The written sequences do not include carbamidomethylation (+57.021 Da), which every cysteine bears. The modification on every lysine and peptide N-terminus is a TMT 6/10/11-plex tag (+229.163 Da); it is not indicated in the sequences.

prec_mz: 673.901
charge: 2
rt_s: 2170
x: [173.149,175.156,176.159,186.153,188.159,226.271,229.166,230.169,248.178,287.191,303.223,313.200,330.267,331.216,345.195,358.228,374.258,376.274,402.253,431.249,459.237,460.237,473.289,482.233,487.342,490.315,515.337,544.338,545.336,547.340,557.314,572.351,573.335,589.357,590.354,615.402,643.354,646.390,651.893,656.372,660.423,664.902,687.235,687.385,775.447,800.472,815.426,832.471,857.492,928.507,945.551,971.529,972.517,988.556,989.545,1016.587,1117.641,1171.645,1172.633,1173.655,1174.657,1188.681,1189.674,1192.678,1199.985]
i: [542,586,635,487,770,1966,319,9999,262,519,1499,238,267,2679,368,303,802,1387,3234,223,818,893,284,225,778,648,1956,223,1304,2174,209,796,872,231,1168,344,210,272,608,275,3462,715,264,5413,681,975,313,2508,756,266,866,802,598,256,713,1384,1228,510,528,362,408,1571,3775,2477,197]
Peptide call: TALGDIGNK (90%)
Mods: only the fixed ones
Elemental formula: C53[13C]8H105N13[15N]2O18
Theoretical neutral mass: 1345.7971 Da
Intensity explained: 60%
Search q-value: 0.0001
Stretches of unproven order: none
Peak labels:
cleaved tag	230.169
a1	303.223
b1	331.216
a2	374.258
y1	376.274
b2	402.253
y2-17	473.289
a3	487.342
y2	490.315
b3	515.337
y3	547.340
b4	572.351
y4	660.423
prec-18^2	664.902
b5	687.385
y5	775.447
b6	800.472
y6	832.471
b7	857.492
y7	945.551
b8	971.529
y8	1016.587

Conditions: organism=Homo sapiens. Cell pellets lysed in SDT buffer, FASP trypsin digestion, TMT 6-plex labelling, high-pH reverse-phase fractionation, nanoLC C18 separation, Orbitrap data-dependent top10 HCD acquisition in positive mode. enzyme=trypsin. The instrument was Orbitrap Fusion, and the fragmentation method was HCD.